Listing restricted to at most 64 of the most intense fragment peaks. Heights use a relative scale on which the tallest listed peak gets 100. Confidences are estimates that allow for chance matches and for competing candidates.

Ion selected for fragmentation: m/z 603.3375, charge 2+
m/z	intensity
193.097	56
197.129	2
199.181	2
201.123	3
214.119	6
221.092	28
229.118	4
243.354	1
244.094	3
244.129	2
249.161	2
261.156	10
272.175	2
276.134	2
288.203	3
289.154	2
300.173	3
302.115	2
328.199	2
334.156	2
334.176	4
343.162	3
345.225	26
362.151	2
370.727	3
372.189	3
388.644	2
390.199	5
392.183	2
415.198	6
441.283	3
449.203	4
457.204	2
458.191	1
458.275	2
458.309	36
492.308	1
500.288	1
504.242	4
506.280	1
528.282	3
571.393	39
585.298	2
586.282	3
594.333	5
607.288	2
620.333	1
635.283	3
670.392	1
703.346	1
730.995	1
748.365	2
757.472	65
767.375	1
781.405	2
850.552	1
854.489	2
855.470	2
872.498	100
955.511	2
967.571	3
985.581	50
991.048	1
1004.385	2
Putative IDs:
1. GYLDWLLGLR	confident
Mods: none; Elemental formula: C58H88N14O14; Monoisotopic mass: 1204.6604 Da; Share of listed intensity explained: 85%; From protein: Aromatic/aminoadipate aminotransferase 1 (ARO8, P53090); Species: Saccharomyces cerevisiae; Observed mass: 1204.660 Da; Order not fixed by the main ion series: G1-Y2, L9-R10
Annotation:
193.097	56	a2
197.129	2	n/a
199.181	2	n/a
201.123	3	internal LD-CO
214.119	6	n/a
221.092	28	b2
229.118	4	internal LD
243.354	1	n/a
244.094	3	n/a
244.129	2	n/a
249.161	2	n/a
261.156	10	n/a
272.175	2	internal WL-CO
276.134	2	n/a
288.203	3	y2
289.154	2	n/a
300.173	3	internal WL
302.115	2	internal DW
328.199	2	y3-NH3
334.156	2	n/a
334.176	4	b3
343.162	3	n/a
345.225	26	y3
362.151	2	n/a
370.727	3	y6-NH3²⁺
372.189	3	n/a
388.644	2	n/a
390.199	5	n/a
392.183	2	internal YLD
415.198	6	internal LDW
441.283	3	y4-NH3
449.203	4	b4
457.204	2	n/a
458.191	1	n/a
458.275	2	n/a
458.309	36	y4
492.308	1	n/a
500.288	1	n/a
504.242	4	n/a
506.280	1	n/a
528.282	3	internal LDWL
571.393	39	y5
585.298	2	n/a
586.282	3	n/a
594.333	5	precursor-H2O²⁺
607.288	2	a5
620.333	1	n/a
635.283	3	b5
670.392	1	n/a
703.346	1	n/a
730.995	1	n/a
748.365	2	b6
757.472	65	y6
767.375	1	n/a
781.405	2	n/a
850.552	1	n/a
854.489	2	y7-H2O
855.470	2	y7-NH3
872.498	100	y7
955.511	2	n/a
967.571	3	y8-H2O
985.581	50	y8
991.048	1	n/a
1004.385	2	n/a

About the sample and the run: Species of origin: Saccharomyces cerevisiae. Sample details: material: affinity pull-down eluate. Proteolysis was carried out with trypsin. The data come from Orbitrap Fusion Lumos. The peak lists were processed by MaxQuant, which moves fragments of known charge to their 1+ m/z.